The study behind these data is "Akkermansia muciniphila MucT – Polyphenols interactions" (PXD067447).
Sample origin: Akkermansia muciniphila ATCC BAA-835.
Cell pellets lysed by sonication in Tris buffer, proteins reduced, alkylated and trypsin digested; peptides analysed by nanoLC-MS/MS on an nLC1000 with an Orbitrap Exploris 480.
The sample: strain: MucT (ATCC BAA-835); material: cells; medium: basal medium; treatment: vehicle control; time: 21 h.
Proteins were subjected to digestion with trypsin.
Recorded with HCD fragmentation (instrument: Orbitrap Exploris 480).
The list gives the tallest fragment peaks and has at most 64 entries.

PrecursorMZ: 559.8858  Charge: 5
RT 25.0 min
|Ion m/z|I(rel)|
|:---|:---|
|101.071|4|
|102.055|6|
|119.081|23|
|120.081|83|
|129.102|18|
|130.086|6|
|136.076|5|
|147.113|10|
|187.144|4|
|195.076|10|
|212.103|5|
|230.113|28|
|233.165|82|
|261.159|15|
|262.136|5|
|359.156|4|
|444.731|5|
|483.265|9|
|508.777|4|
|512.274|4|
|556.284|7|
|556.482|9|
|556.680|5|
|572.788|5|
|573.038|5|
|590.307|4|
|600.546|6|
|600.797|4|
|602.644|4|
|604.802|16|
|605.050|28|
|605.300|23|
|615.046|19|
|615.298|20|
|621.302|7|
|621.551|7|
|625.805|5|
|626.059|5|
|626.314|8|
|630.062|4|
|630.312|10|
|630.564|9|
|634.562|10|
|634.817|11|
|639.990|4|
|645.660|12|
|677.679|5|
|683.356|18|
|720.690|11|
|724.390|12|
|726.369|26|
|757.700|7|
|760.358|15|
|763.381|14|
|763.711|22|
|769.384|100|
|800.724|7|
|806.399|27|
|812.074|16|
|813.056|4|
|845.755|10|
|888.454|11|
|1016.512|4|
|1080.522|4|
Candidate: FITQEEIERINENYKKGQQNADK (99%)
PTMs: none
Molecular formula: C120H191N35O42
Monoisotopic mass: 2794.3886 Da
Bonds covered: 12 of 22
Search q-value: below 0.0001
Protein: beta-N-acetylhexosaminidase (Amuc_1032, B2UQX3)
Protein positions: 496-518
Stretches of unproven order: F1-I2, R9-N13, G17-D22
Matched peaks:
769.384,y19^3
120.081,F immonium
233.165,a2
230.113,internal-TQ
726.369,y18^3
129.102,y1-18
683.356,y17^3
812.074,y20^3
261.159,b2
760.358,y7
645.660,y16^3
888.454,y8
147.113,y1
845.755,y21^3
556.482,p-17^5
556.284,p-18^5
130.086,y1-17
102.055,E immonium
212.103,internal-TQ-18
136.076,Y immonium
556.680,p-17^5 M+1
444.731,y8^2
508.777,y9^2
101.071,Q immonium
359.156,internal-TQE
602.644,y15^3
590.307,y10^2